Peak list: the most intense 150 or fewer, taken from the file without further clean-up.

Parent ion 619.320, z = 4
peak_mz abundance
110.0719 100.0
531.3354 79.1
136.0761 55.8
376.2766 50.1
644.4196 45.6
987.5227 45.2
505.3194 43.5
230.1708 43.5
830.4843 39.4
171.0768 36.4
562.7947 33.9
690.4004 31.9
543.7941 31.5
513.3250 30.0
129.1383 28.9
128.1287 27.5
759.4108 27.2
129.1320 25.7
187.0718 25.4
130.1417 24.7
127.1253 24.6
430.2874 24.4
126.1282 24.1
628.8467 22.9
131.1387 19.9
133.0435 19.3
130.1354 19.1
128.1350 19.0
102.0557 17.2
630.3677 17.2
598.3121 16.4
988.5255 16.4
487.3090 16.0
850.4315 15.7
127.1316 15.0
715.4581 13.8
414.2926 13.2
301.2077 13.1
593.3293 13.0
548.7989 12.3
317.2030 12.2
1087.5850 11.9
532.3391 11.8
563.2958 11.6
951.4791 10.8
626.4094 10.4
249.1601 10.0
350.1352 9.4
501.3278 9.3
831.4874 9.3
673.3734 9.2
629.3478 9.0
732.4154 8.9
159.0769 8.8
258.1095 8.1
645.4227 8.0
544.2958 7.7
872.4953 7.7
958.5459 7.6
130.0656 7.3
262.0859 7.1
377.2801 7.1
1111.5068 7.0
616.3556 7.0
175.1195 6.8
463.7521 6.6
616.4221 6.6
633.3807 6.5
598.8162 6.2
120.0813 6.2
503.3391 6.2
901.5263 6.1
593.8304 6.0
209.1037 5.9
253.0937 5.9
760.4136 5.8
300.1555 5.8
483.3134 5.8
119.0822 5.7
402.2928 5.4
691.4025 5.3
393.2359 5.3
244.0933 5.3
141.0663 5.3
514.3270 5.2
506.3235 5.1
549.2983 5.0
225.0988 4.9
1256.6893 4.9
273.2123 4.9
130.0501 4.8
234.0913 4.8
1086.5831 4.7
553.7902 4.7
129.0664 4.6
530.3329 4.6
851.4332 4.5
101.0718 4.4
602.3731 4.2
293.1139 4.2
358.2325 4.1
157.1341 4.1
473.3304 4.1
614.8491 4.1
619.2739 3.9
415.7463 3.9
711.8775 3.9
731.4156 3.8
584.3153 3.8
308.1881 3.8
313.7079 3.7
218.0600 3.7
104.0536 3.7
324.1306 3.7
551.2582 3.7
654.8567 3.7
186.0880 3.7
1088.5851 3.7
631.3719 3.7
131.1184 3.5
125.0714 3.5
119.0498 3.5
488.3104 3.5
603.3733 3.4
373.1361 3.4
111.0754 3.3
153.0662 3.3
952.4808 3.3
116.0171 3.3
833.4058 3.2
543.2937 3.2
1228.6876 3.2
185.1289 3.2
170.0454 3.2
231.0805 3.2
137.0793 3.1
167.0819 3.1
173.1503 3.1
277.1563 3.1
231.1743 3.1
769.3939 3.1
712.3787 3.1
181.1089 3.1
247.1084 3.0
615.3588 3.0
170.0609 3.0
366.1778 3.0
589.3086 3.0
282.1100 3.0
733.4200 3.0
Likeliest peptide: [TMT6plex]-SLTIADAGEYLC[Carbamidomethyl]TC[Carbamidomethyl]GQEK[TMT6plex] (prob. 0.90)
Mods: a TMT 6/10/11-plex tag on the N-terminus, carbamidomethylation on C12, carbamidomethylation on C14 and a TMT 6/10/11-plex tag on K18
Calculated mass: 2473.2235 Da
Share of listed intensity explained: 60%
Bonds covered: 16 of 17
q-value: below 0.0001
From protein: Obscurin (Obscn, A2AAJ9)
Peaks accounted for: b3+ = 531.3354, imm Y = 136.0761, y1+ = 376.2766, b4+ = 644.4196, y2+ = 505.3194, cleaved tag = 230.1708, b6+ = 830.4843, y4+ = 690.4004, b3-H2O+ = 513.3250, tag reporter = 129.1383, tag reporter = 128.1287, tag reporter = 129.1320, int(AD) = 187.0718, tag reporter = 130.1417, tag reporter = 127.1253, b2+ = 430.2874, tag reporter = 126.1282, tag reporter = 131.1387, imm C(cam) = 133.0435, tag reporter = 130.1354, tag reporter = 128.1350, imm E = 102.0557, y2-H2O+ = 487.3090, y5+ = 850.4315, tag reporter = 127.1316, b5+ = 715.4581, b1+ = 317.2030, b9+ = 1087.5850, b3+ isotope = 532.3391, y6+ = 951.4791, b4-H2O+ = 626.4094, int(YL-CO) = 249.1601, int(GEY) = 350.1352, b6+ isotope = 831.4874, y4-NH3+ = 673.3734, int(AD-CO) = 159.0769, int(QE) = 258.1095, b4+ isotope = 645.4227, b8+ = 958.5459, int(C[Carbamidomethyl]T) = 262.0859, y1+ isotope = 377.2801, y7+ = 1111.5068, y3-NH3+ = 616.3556, a4+ = 616.4221, y3+ = 633.3807, a3+ = 503.3391, b7+ = 901.5263, int(IAD) = 300.1555, a2+ = 402.2928, y4+ isotope = 691.4025, int(DAG) = 244.0933, b3-H2O+ isotope = 514.3270, y2+ isotope = 506.3235, int(C[Carbamidomethyl]T-CO) = 234.0913, int(AG) = 129.0664, y5+ isotope = 851.4332, imm Q = 101.0718, int(EY) = 293.1139, int(IA-CO) = 157.1341, y3-H2O++ = 308.1881, int(C[Carbamidomethyl]G) = 218.0600, int(GQ) = 186.0880, b9+ isotope = 1088.5851, y2-H2O+ isotope = 488.3104, int(DAGE) = 373.1361, y6+ isotope = 952.4808, y5-NH3+ = 833.4058, int(IA) = 185.1289, imm Y isotope = 137.0793, int(YL) = 277.1563, cleaved tag isotope = 231.1743

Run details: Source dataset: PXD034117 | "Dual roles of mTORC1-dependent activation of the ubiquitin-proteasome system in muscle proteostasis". Sample from Mus musculus. Sample details: material: skeletal muscle. Proteins were proteolysed with trypsin. Instrument of acquisition: Q Exactive HF.